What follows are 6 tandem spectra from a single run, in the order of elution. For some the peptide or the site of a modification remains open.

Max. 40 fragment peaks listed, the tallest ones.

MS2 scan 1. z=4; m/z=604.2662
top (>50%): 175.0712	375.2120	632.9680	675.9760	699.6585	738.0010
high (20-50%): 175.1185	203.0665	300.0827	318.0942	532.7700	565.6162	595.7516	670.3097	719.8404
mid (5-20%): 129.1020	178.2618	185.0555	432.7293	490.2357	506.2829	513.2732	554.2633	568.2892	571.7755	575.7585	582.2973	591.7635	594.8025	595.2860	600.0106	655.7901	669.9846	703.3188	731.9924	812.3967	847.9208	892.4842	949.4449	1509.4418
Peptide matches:
1. DSDAESDAGKKESDDDSRPPHR (prob. 99%)
Monoisotopic mass: 2413.0378 Da
Fragment annotation: a2 175.0712 | y1 175.1185 | b2-H2O 185.0555 | b2 203.0665 | b3-H2O 300.0827 | b3 318.0942 | y6++ 375.2120 | y7++ 432.7293 | y8++ 490.2357 | y4 506.2829 | y15+++ 565.6162 | parent-NH3++++ 600.0106 | y17+++ 632.9680 | y11++ 655.7901 | y18+++ 675.9760 | y19+++ 699.6585 | y12++ 719.8404 | y20+++ 738.0010 | y14++ 812.3967 | y15++ 847.9208

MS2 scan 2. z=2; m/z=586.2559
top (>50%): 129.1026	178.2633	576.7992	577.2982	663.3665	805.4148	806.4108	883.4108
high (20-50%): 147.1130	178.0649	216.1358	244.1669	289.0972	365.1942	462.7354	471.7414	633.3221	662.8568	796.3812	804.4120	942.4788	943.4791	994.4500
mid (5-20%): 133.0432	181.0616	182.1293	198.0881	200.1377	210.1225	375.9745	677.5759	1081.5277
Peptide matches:
1. C[Carbamidomethyl]QSYGAQTEK (prob. 90%)
Monoisotopic mass: 1170.4975 Da
Fragment annotation: y1-H2O 129.1026 | a1 133.0432 | y1 147.1130 | b2 289.0972 | y6 633.3221 | y7 796.3812 | y8 883.4108 | y9-NH3 994.4500

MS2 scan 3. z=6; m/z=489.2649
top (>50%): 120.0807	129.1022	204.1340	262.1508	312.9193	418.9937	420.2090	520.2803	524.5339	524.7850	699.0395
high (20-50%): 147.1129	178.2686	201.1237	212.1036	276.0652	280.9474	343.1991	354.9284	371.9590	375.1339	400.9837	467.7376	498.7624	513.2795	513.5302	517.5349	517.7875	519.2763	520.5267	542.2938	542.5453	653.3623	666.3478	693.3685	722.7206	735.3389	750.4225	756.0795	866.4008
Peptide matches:
1. KGTVVAEKDRPHEGTRPVHAVFVSEGK (prob. 90%)
Monoisotopic mass: 2929.5522 Da
Fragment annotation: F immonium 120.0807 | y1-H2O 129.1022 | y1 147.1129 | y2 204.1340 | b7++ 343.1991 | y4 420.2090 | y5 519.2763 | b18+++ 653.3623 | y6 666.3478 | b19+++ 699.0395 | b20+++ 722.7206

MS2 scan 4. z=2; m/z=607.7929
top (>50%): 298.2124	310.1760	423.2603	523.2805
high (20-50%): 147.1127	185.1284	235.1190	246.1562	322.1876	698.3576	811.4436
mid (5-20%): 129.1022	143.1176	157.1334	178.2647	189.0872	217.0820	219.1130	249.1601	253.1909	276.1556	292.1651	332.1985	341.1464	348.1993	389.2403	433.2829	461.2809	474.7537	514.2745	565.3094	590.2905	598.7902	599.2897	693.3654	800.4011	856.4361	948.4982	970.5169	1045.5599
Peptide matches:
1. ETQYQKDFR (prob. 90%)
Monoisotopic mass: 1213.5728 Da
Fragment annotation: y2 322.1876 | b3-H2O 341.1464 | y4 565.3094 | parent-H2O++ 598.7902 | parent-NH3++ 599.2897 | y5 693.3654 | y6 856.4361

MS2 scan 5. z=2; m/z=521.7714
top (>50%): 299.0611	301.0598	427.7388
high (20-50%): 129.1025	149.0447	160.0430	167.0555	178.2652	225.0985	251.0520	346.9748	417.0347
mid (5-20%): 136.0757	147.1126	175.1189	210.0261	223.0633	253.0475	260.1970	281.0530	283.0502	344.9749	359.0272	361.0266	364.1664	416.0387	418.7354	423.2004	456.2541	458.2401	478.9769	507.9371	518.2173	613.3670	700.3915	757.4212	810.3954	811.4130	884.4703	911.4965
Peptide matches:
1. MGPGSGPGALAK (prob. 99%)
Monoisotopic mass: 1041.5277 Da
Fragment annotation: y1-H2O 129.1025 | y1 147.1126 | y10-H2O++ 418.7354 | y10++ 427.7388 | y11++ 456.2541 | y7 613.3670 | y8 700.3915 | y9 757.4212 | y11 911.4965

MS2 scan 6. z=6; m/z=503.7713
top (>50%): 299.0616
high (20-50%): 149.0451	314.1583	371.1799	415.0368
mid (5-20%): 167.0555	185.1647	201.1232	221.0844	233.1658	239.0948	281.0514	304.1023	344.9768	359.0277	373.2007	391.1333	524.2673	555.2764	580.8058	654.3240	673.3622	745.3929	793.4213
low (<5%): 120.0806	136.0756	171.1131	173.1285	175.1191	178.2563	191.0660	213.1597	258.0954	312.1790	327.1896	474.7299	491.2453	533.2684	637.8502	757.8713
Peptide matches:
1. VLVLEDRAPEHIIPQPTQTDRAPEHR (prob. 60%)
Fragment annotation: y1 175.1191 | a2 185.1647 | b2 213.1597 | y2 312.1790 | y8++ 491.2453 | y9++ 555.2764 | y11++ 654.3240 | y13-H2O++ 757.8713

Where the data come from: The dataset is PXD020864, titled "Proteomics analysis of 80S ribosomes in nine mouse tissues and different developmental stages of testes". The specimen is from Mus musculus. The study profiles the protein composition of 80S monosomes purified from nine adult mouse tissues to look for tissue-specific ribosome heterogeneity. It also profiles testes at 1, 2, 3 and 4 weeks after birth to follow ribosome composition during testis development. 80S monosomes isolated; proteins extracted in urea buffer, trypsin digested, desalted on tC18 Sep-Pak; nanoLC (Easy-nLC 1200, PepMap C18 trap and 25 cm analytical column) coupled to Orbitrap Fusion Lumos. For digestion, trypsin was used. Fragmentation: HCD; instrument: Orbitrap Fusion Lumos.